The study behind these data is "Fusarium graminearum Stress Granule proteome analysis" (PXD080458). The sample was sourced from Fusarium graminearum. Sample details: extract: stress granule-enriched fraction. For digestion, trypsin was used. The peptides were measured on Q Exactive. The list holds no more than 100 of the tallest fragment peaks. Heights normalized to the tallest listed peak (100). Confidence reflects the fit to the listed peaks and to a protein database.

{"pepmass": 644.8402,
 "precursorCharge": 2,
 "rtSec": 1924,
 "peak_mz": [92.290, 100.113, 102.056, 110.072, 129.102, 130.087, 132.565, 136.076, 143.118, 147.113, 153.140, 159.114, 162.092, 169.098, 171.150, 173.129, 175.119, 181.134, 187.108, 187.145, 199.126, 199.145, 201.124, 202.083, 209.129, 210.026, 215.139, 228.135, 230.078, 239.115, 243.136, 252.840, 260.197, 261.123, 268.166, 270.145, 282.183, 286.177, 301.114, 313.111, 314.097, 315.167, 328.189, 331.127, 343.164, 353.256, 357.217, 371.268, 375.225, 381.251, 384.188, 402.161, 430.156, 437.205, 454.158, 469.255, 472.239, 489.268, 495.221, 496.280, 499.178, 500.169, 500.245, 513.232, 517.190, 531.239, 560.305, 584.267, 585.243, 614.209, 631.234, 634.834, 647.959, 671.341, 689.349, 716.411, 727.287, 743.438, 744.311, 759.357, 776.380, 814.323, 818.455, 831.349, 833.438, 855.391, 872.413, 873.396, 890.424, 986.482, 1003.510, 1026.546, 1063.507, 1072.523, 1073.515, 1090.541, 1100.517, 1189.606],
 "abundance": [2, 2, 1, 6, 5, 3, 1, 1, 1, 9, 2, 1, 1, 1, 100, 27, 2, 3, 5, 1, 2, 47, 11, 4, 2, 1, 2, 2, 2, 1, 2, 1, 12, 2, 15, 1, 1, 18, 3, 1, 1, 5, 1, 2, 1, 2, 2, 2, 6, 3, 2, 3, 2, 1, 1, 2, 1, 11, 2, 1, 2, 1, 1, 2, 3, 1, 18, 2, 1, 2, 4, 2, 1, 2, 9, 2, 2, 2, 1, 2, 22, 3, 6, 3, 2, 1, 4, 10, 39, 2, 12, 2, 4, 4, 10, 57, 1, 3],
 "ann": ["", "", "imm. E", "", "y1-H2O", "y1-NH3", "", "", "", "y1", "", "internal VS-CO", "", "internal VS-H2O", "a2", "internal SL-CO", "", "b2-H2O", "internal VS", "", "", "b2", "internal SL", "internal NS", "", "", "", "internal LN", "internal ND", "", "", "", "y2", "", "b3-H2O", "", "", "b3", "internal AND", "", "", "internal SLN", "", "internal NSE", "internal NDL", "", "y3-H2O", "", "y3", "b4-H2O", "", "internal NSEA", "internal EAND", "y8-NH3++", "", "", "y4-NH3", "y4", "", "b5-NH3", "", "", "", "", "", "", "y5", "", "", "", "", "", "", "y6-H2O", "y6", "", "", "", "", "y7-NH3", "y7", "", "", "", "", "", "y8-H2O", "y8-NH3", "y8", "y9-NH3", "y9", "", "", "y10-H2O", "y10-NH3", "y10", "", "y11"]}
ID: VVSLNSEANDLK, probability 0.99
Modifications: none | Monoisotopic mass: 1287.6670 Da | Precursor mass error: -0.9 ppm | Explained intensity: 83% | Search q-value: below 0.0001 | Source protein: Eukaryotic translation initiation factor 2 subunit gamma (FUG_LOCUS477297, A0A2H3FVL4) | Observed mass: 1287.666 Da | Order not fixed by the main ion series: none